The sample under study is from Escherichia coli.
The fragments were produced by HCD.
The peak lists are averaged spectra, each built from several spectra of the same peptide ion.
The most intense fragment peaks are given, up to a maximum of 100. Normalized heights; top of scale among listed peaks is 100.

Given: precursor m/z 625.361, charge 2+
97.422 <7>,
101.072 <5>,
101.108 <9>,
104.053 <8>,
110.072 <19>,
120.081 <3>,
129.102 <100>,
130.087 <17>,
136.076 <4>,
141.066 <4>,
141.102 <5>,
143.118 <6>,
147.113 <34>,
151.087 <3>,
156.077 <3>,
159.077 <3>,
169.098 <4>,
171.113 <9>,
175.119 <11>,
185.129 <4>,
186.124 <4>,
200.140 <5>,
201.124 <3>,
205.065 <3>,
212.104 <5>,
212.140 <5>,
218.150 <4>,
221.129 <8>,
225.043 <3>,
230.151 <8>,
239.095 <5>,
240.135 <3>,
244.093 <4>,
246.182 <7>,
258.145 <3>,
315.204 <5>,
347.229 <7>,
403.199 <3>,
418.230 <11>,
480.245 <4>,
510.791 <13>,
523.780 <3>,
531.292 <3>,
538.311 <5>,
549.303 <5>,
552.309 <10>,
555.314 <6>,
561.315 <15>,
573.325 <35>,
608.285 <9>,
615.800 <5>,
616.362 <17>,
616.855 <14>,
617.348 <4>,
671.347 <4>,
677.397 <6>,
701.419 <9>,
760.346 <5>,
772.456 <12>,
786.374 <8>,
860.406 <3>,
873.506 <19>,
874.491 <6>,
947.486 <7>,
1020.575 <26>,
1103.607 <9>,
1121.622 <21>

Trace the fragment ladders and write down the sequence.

From precursor m/z 625.361 and charge 2+, the neutral mass comes to 1248.707 Da.

From the C-terminus, the y series, with water plus one proton (19.018) as its origin:
y1 147.113: +128.095 = K
y2 246.182: +99.069 = V
y3 347.229: +101.047 = T
y5 573.325: +226.096 = a gap consistent with E + P
y6 701.419: +128.094 = K
y7 772.456: +71.037 = A
y8 873.506: +101.050 = T
y9 1020.575: +147.069 = F
y10 1121.622: +101.047 = T
Last y -> MH+ (whole peptide): 128.09 = K

From a start of one proton (1.007), the b ions read from the N-terminal end:
b2 230.151: +229.144 = a gap consistent with K + T
b 549.303: +319.152 = a gap consistent with R + Y
b 677.397: +128.094 = K
b 1103.607: +426.210 = an unassigned stretch
MH+ minus water minus the last b ion: 128.10 = K

What the steps support is KTFTAK[gap 226.096]TVK; they leave the rest open.

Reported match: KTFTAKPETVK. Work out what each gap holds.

PE weighs 226.095, for the gap of 226.096.
Peptide mass: 1248.708 Da (calculated).

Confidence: secure, 99%
Fragment ions:
101.108 → a1
120.081 → immonium F
129.102 → y1-18
130.087 → y1-17
147.113 → y1
200.140 → int. AK
201.124 → int. TV
212.140 → b2-18
230.151 → b2
246.182 → y2
347.229 → y3
510.791 → y9(2+)
531.292 → b5-18
549.303 → b5
552.309 → b10(2+)
555.314 → y5-18
561.315 → y10(2+)
573.325 → y5
616.362 → parent-18(2+)
616.855 → parent-17(2+)
617.348 → parent-17(2+) 13C
677.397 → b6
701.419 → y6
772.456 → y7
873.506 → y8
1020.575 → y9
1103.607 → b10
1121.622 → y10